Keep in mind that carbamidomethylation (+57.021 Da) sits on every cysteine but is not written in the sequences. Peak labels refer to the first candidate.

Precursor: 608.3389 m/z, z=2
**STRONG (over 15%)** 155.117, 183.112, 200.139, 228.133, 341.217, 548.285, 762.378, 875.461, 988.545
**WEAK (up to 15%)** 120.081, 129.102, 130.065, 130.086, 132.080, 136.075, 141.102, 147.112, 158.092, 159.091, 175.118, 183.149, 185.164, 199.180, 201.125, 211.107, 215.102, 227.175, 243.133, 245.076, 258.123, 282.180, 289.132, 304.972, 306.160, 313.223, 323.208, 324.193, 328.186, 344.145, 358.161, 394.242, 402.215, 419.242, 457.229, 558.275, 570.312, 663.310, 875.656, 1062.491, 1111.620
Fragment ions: 175.118 = y1 +R | 306.160 = y2 +M | 419.242 = y3 +I | 548.285 = y4 +E | 663.310 = y5 +D | 762.378 = y6 +V | 875.461 = y7 +L | 988.545 = y8 +L | 228.133 = b2 +NI | 341.217 = b3 +L | 158.092 = y1-NH3 | 289.132 = y2-NH3 | 402.215 = y3-NH3 | 211.107 = b2-NH3 | 323.208 = b3-H2O | 324.193 = b3-NH3 | 200.139 = a2 | 313.223 = a3 | 199.180 = IL-CO internal | 215.102 = VD internal | 227.175 = IL internal | 243.133 = EI internal | 245.076 = DE internal | 328.186 = LVD internal | 344.145 = VDE internal | 358.161 = DEI internal | 457.229 = LVDE internal
Rank 1: NILLVDEIMR - 0.99
Share of listed intensity explained: 79% | Bonds covered: 8 of 9 | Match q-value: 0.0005 | Precursor neutral mass: 1214.663 Da | Order taken from the database: N1-I2

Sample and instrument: The sample material stems from Mus musculus. Conditions of this sample: material: male germ cells; fraction: fraction 3. Proteolysis: trypsin. Acquired on Q Exactive HF with HCD.